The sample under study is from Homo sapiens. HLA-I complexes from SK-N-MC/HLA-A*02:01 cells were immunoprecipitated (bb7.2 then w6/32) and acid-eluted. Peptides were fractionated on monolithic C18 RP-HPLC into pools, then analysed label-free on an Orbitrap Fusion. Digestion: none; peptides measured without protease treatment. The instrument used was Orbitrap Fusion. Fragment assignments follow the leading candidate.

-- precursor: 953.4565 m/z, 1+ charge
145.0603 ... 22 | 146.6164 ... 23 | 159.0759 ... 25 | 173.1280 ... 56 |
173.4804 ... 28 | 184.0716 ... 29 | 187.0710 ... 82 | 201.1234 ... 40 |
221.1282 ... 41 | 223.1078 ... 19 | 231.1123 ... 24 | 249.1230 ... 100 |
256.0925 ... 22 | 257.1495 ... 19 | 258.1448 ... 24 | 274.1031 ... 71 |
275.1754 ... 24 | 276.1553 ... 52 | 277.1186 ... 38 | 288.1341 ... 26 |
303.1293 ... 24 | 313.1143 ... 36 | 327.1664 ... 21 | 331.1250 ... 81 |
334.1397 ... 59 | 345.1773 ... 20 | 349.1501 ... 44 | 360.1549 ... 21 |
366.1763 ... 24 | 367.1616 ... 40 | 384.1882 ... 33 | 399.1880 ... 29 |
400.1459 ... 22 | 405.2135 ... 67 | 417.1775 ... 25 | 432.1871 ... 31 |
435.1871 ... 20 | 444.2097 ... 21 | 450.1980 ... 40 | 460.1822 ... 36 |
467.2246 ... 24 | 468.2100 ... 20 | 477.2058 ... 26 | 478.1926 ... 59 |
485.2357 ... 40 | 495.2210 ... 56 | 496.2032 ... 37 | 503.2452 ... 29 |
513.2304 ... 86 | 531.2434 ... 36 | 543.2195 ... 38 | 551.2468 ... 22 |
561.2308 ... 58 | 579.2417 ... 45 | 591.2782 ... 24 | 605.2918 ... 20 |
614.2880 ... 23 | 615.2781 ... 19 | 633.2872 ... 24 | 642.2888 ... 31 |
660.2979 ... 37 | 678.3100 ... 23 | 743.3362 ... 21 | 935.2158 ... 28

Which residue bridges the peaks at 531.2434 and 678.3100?
Gap 147.0666: phenylalanine (F), residue mass 147.0684.

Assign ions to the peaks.
276.1553 -> y3 +TGV, 201.1234 -> b2 +SL, 258.1448 -> b3 +G, 345.1773 -> b4 +S, 531.2434 -> b6 +GE, 678.3100 -> b7 +F, 405.2135 -> y4-18, 591.2782 -> y6-18, 384.1882 -> b5-18, 513.2304 -> b6-18, 660.2979 -> b7-18, 173.1280 -> a2, 503.2452 -> a6

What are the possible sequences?
SLGSGEFTGV
Certainty: very strong, 98%

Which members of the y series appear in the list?
y3.

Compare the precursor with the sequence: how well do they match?
Theory gives m/z 953.4575; the error is then -1.0 ppm.

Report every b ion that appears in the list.
b2, b3, b4, b6 and b7.

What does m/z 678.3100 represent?
Ion b7 is the peak at m/z 678.3100: the first 7 residues (SLGSGEF), charge 1+.